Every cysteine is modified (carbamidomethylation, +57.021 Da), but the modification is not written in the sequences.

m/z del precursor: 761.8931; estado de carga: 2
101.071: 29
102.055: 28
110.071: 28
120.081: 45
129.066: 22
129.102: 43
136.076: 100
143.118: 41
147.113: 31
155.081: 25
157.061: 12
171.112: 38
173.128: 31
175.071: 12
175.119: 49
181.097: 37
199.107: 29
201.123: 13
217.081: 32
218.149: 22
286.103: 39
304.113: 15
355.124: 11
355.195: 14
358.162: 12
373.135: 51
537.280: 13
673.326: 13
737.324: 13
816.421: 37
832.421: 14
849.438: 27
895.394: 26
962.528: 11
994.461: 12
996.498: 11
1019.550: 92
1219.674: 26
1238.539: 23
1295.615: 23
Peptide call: SSESIGLQNFEIAK [secure, 99%]
Formula: C66H107N17O24
Calculated monoisotopic mass: 1521.7675 Da
Share of listed intensity explained: 44%
Protein's organism: Homo sapiens
Precursor neutral mass: 1521.772 Da
Residues whose order the peaks leave open: S4-I5, Q8-I12
Annotation:
101.071 → imm Q
102.055 → imm E
120.081 → imm F
129.102 → y1-18
147.113 → y1
157.061 → b2-18
175.071 → b2
201.123 → y2-17
218.149 → y2
286.103 → b3-18
304.113 → b3
373.135 → b4-18
832.421 → y7-17
849.438 → y7
962.528 → y8
1019.550 → y9
1219.674 → y11

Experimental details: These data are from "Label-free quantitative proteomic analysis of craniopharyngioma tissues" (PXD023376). The sample was prepared from Homo sapiens. Sample details: material: tumor tissue; clinical group: papillary craniopharyngioma. Protein cleavage by trypsin. The peptide ions were fragmented by HCD; the mass spectrometer was Q Exactive Plus.